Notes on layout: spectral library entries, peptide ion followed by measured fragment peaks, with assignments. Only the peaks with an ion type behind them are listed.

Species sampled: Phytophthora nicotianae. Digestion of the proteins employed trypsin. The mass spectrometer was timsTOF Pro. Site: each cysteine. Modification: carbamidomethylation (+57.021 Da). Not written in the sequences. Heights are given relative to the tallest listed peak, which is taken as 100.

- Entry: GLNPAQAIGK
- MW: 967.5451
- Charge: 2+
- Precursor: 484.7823
# m/z;I(rel) (%);annotation
297.158;4;int. PAQ
368.195;8;int. PAQA
388.256;4;y4
481.281;10;int. PAQAI
499.292;9;y5-NH3
516.315;8;y5
587.352;17;y6
652.341;3;b7
684.407;100;y7
798.451;45;y8
Confidence in the match: 99%

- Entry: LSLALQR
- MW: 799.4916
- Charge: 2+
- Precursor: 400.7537
# m/z;I(rel) (%);annotation
272.162;1;int. SLA
296.196;2;b3-H2O
303.178;1;y2
416.266;9;y3
470.275;3;y4-NH3
487.302;35;y4
583.366;2;y5-NH3
600.385;53;y5
669.414;6;y6-H2O
687.417;100;y6
Confidence in the match: 99%

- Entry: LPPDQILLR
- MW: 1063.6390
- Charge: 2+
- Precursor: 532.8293
# m/z;I(rel) (%);annotation
401.289;2;y3
642.432;18;y5
740.427;3;y6-NH3
757.461;8;y6
854.513;89;y7
951.561;100;y8
Confidence in the match: 99%